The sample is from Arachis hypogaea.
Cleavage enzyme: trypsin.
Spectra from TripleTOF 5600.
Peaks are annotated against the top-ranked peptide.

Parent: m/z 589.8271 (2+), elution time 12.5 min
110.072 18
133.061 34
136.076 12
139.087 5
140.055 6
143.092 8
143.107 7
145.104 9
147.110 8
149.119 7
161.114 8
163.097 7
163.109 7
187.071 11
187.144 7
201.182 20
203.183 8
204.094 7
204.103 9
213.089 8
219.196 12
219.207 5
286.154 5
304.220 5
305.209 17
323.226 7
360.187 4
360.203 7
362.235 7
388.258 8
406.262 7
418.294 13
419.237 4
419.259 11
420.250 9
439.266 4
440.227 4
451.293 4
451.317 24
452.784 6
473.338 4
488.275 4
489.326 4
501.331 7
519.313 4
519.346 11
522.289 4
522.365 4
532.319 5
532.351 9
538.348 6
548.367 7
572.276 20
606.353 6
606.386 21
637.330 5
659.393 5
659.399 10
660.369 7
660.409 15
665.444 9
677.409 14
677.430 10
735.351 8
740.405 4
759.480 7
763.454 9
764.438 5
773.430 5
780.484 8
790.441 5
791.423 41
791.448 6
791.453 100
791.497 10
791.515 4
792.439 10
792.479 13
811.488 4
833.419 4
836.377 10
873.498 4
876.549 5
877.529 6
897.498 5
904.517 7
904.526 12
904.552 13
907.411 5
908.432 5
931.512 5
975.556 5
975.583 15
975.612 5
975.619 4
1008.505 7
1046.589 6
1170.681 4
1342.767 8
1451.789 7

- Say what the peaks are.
  133.061 = y_1 +N | 204.094 = y_2 +A | 773.430 = y_8 | 406.262 = b_1 +(itraq8)-T | 519.346 = b_2 +I | 606.386 = b_3 +S | 677.409 = b_4 +A | 791.453 = b_5 +N | 904.552 = b_6 +I | 975.583 = b_7 +A | 1046.589 = b_8 +A | 187.071 = y_2-NH3 | 501.331 = b_2-H2O | 659.399 = b_4-H2O | 763.454 = a_5 | 876.549 = a_6 | 305.209 = intact tag

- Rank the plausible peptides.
  #1 (itraq8)-TISANIAAN (confident)

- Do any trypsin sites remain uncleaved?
  No.

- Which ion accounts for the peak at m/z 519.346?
  What appears at m/z 519.346 is b_2, namely the first 2 residues (TI), charge 1+.

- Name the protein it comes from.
  Malic enzyme (Ahy_A05g023259, A0A445D2W2), residues 561 to 569; number of other genes with the same peptide: 1.

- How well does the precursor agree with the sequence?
  Using the theoretical m/z of 589.8378, one obtains an error of -18.1 ppm.